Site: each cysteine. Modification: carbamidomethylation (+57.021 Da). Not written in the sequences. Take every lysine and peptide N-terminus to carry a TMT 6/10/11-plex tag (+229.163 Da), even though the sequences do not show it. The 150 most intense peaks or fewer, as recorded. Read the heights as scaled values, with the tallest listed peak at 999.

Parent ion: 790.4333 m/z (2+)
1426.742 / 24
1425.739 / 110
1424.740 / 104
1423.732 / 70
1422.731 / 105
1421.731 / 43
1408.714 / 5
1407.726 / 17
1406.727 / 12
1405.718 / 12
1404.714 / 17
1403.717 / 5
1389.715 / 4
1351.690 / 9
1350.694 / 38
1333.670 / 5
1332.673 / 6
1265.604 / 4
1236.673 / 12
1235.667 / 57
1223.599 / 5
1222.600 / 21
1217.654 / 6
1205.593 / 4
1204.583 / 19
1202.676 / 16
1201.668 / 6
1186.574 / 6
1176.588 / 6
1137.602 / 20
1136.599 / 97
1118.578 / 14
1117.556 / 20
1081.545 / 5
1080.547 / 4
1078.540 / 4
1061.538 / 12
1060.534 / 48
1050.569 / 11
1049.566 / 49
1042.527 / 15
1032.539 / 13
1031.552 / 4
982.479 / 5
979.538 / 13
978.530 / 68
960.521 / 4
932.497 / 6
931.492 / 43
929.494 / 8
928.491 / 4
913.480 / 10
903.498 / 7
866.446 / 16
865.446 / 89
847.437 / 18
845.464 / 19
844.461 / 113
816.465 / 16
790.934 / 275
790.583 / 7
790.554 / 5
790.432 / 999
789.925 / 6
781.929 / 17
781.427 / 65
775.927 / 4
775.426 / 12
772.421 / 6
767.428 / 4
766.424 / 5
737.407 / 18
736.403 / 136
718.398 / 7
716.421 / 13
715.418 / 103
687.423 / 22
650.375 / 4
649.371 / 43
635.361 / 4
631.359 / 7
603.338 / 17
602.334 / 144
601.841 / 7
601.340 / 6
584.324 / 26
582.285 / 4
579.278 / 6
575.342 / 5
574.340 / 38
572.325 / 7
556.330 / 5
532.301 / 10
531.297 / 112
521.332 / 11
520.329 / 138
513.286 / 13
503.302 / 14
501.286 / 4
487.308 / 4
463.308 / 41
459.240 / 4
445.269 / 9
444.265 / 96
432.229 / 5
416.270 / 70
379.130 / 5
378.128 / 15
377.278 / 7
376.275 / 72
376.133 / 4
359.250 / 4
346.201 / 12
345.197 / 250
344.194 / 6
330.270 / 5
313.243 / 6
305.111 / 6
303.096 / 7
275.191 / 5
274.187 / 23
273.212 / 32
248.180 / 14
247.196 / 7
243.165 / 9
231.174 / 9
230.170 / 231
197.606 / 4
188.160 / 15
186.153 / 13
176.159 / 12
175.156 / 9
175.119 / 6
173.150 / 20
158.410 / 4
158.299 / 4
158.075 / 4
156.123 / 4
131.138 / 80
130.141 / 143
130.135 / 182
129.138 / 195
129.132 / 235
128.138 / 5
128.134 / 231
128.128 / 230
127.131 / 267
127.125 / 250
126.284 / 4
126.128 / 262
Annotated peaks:
126.128,reporter
127.125,reporter
127.131,reporter
128.128,reporter
128.134,reporter
128.138,reporter
129.132,reporter
129.138,reporter
130.135,reporter
130.141,reporter
131.138,reporter
230.170,intact tag
231.174,intact tag isotope
345.197,b1+
346.201,b1+ isotope
359.250,y1-NH3+
376.275,y1+
377.278,y1+ isotope
416.270,a2+
444.265,b2+
445.269,b2+ isotope
463.308,y2+
503.302,a3+
513.286,b3-H2O+
520.329,y3+
521.332,y3+ isotope
531.297,b3+
532.301,b3+ isotope
574.340,a4+
575.342,a4+ isotope
584.324,b4-H2O+
602.334,b4+
603.338,b4+ isotope
631.359,y4-H2O+
649.371,y4+
650.375,y4+ isotope
687.423,a5+
715.418,b5+
716.421,b5+ isotope
718.398,y5-H2O+
736.403,y5+
737.407,y5+ isotope
781.427,parent-H2O++
781.929,parent-H2O++ isotope
790.432,parent++
790.934,parent++ isotope
816.465,a6+
844.461,b6+
845.464,b6+ isotope
847.437,y6-H2O+
865.446,y6+
866.446,y6+ isotope
903.498,a7+
913.480,b7-H2O+
931.492,b7+
932.497,b7+ isotope
960.521,y7-H2O+
978.530,y7+
979.538,y7+ isotope
1031.552,y8-H2O+
1032.539,y8-NH3+
1042.527,b8-H2O+
1049.566,y8+
1050.569,y8+ isotope
1060.534,b8+
1061.538,b8+ isotope
1117.556,b9+
1118.578,y9-H2O+
1136.599,y9+
1137.602,y9+ isotope
1176.588,a10+
1186.574,b10-H2O+
1204.583,b10+
1205.593,b10+ isotope
1217.654,y10-H2O+
1235.667,y10+
1236.673,y10+ isotope
Ranked matches: {"DVSALESEGSK": "99%"}
Mods: only the fixed ones | Chemical formula: C61[13C]8H116N14[15N]2O25 | Matched intensity: 85% | Protein: C-Jun-amino-terminal kinase-interacting protein 4 (Spag9, A0A0G2K6E8) | Location: 719-729 | Protein's organism: Rattus norvegicus | Residues the ladder does not order: none

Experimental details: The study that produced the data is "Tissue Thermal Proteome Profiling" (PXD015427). Organism of origin: Rattus norvegicus. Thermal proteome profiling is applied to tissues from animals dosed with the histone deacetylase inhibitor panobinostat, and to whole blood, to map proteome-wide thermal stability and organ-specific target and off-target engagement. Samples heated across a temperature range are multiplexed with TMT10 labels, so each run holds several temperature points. The peptides result from digestion with trypsin. The peptide ions were fragmented by HCD; the mass spectrometer was Q Exactive.